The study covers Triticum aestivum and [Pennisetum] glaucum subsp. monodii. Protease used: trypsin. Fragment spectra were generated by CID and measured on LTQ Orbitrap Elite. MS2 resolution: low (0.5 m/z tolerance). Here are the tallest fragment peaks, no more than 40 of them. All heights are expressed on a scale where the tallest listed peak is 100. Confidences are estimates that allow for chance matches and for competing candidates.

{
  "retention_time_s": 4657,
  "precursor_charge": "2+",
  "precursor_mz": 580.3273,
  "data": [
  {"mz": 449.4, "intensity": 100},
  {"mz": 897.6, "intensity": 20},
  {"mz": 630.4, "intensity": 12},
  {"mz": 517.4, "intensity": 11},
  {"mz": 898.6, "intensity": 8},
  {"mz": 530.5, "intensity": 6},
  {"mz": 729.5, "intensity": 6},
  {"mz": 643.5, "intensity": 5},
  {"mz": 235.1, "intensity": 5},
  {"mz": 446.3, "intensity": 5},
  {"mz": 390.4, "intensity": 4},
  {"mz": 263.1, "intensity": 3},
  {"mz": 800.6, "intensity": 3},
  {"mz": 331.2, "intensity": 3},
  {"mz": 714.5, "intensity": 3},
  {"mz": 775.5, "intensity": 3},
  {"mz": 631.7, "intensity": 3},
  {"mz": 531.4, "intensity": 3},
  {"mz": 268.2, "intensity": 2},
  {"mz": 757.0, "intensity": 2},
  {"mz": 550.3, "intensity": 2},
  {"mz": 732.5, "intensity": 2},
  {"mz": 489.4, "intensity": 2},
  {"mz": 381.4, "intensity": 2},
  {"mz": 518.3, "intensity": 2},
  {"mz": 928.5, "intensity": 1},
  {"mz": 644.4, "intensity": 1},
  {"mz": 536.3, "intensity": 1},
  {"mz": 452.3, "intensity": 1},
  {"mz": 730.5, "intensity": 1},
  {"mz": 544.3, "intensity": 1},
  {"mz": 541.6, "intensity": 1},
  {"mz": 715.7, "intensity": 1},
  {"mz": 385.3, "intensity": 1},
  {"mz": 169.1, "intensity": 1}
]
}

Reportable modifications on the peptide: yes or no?
None to report.

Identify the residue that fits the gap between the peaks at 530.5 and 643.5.
The step is 113.0; leucine or isoleucine (L/I) has residue mass 113.1 and matches it.

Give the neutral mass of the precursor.
1158.640 Da, obtained as 2 × (m/z − 1.00728).

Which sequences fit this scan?
VYPAVLADVGR (confidence 0.99)

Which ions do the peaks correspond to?
235.1 -> a(2); 263.1 -> b(2); 331.2 -> y(3); 446.3 -> y(4); 449.4 -> y(9)^2; 517.4 -> y(5); 518.3 -> y(5) 13C; 530.5 -> b(5); 531.4 -> b(5) 13C; 630.4 -> y(6); 643.5 -> b(6); 644.4 -> b(6) 13C; 714.5 -> b(7); 715.7 -> b(7) 13C; 729.5 -> y(7); 730.5 -> y(7) 13C; 800.6 -> y(8); 897.6 -> y(9); 898.6 -> y(9) 13C

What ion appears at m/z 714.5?
The ion b(7) accounts for m/z 714.5: the first 7 residues (VYPAVLA), charge 1+.

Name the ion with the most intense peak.
The annotation at m/z 449.4 is y(9)^2, which stands for the last 9 residues (PAVLADVGR), charge 2+.

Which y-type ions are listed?
y3, y4, y5, y6, y7, y8 and y9.